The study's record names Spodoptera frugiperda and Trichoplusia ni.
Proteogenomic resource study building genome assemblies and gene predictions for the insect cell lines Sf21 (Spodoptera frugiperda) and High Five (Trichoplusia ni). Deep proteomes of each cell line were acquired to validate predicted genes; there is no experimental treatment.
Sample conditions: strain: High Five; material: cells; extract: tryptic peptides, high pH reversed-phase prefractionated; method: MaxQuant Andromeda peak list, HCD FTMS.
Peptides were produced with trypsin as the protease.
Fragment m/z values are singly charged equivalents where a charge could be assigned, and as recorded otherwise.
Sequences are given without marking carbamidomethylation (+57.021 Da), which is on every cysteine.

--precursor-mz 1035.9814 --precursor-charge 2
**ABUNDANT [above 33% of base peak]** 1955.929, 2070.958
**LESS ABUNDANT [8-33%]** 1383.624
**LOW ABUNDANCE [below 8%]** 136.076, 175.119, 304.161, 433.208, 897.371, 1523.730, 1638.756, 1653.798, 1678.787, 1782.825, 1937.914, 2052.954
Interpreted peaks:
175.119,y1+ +R
304.161,y2+ +E
433.208,y3+ +E
897.371,y6+ +YWD
1383.624,y10+
1955.929,y15+
1523.730,b12+
1638.756,b13+ +D
1678.787,y13-NH3+
1937.914,y15-H2O+
2070.958,precursor+
136.076,imm. Y
Likeliest peptide: DPYGVRPLFEYWDEER, 90%
Modifications: none | Precursor mass error: -0.0 ppm | Intensity explained: 95% | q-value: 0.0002 | Protein match: Asparagine synthetase [glutamine-hydrolyzing] (LOC113495260, A0A7E5VN03) | Observed mass: 2069.948 Da | Order not shown by the fragments: P2-R6, P7-E10, Y11-W12